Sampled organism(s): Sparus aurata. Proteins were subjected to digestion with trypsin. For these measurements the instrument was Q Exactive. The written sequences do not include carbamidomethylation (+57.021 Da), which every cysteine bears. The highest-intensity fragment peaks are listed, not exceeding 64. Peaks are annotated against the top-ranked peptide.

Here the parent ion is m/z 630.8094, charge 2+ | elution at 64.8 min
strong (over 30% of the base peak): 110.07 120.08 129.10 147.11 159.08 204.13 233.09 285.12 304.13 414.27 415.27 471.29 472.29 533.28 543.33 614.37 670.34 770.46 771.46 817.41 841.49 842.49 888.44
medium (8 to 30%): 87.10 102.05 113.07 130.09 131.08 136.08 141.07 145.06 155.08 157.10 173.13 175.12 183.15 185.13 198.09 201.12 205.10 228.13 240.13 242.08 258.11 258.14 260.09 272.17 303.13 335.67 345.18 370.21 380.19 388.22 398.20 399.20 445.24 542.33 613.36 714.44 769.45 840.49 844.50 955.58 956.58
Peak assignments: [(175.12, "y1 +R"), (272.17, "y2 +P"), (533.28, "y4 +FN"), (670.34, "y5 +H"), (335.67, "y5++"), (817.41, "y6 +F"), (888.44, "y7 +A"), (145.06, "b2 +GS"), (260.09, "b3 +D"), (242.08, "b3-H2O"), (110.07, "imm. H"), (120.08, "imm. F")]
Matches:
  GSDIAFHFNPR | 0.99
Monoisotopic mass: 1259.6047 Da | Explained intensity: 19% | Protein match: Galectin (LOC115597236, A0A671TPT3) | Protein positions: 184-194 | Organism: Sparus aurata